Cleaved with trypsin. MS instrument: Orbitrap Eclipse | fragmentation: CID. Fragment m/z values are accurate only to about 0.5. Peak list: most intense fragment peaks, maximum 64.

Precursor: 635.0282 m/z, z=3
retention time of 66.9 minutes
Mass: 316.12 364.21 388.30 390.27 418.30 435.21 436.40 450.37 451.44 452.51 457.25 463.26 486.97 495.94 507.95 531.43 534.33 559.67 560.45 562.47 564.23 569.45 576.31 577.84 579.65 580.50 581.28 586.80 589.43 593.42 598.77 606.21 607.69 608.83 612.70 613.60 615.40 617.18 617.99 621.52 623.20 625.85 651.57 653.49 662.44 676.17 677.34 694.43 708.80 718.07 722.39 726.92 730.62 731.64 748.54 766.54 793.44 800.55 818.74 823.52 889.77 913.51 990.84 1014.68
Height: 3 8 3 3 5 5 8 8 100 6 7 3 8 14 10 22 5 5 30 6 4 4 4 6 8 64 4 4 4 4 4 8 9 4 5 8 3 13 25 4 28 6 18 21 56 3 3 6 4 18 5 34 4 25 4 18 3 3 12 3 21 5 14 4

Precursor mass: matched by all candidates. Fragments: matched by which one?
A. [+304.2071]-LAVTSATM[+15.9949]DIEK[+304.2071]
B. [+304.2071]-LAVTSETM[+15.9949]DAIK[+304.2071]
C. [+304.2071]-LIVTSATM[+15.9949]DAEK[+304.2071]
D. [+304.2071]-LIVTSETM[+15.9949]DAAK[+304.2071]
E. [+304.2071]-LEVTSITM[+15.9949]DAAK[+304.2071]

Selected: C, [+304.2071]-LIVTSATM[+15.9949]DAEK[+304.2071].

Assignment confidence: 0.99
Matched peaks: 451.44 -> y1, 580.50 -> y2, 651.57 -> y3, 766.54 -> y4, 913.51 -> y5, 1014.68 -> y6, 507.95 -> y6^2+, 531.43 -> b2, 731.64 -> b4, 818.74 -> b5, 889.77 -> b6, 990.84 -> b7, 495.94 -> b7^2+, 569.45 -> b8^2+, 662.44 -> b10^2+, 726.92 -> b11^2+, 562.47 -> y2-H2O, 748.54 -> y4-H2O, 436.40 -> b6-H2O^2+, 486.97 -> b7-H2O^2+, 560.45 -> b8-H2O^2+, 617.99 -> b9-H2O^2+, 653.49 -> b10-H2O^2+, 718.07 -> b11-H2O^2+, 452.51 -> y1 iso1